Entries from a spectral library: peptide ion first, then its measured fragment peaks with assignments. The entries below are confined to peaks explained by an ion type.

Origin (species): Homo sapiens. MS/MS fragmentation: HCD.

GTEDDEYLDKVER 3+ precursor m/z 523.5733
131.081 514 <a2>; 136.076 278 <immonium Y>
141.066 295 <b2-H2O>; 159.076 376 <b2>
175.119 374 <y1>; 227.066 106 <internal ED-H2O>
231.062 154 <internal DD>; 245.077 286 <internal ED>
266.165 125 <y4(2+)>; 270.108 125 <b3-H2O>
304.161 184 <y2>; 342.093 230 <internal EDD-H2O>
360.104 262 <internal EDD>; 380.221 190 <y6(2+)>
403.231 383 <y3>; 461.753 548 <y7(2+)>
517.270 435 <y8-H2O(2+)>; 517.569 344 <precursor-H2O(3+)>
526.274 482 <y8(2+)>; 531.325 659 <y4>
583.787 574 <y9(2+)>; 629.205 105 <b6-H2O>
641.302 999 <y10(2+)>; 646.352 967 <y5>
696.817 637 <y11-H2O(2+)>; 705.823 839 <y11(2+)>
759.435 844 <y6>; 922.499 541 <y7>
1051.542 124 <y8>
Conf.: very high, 99%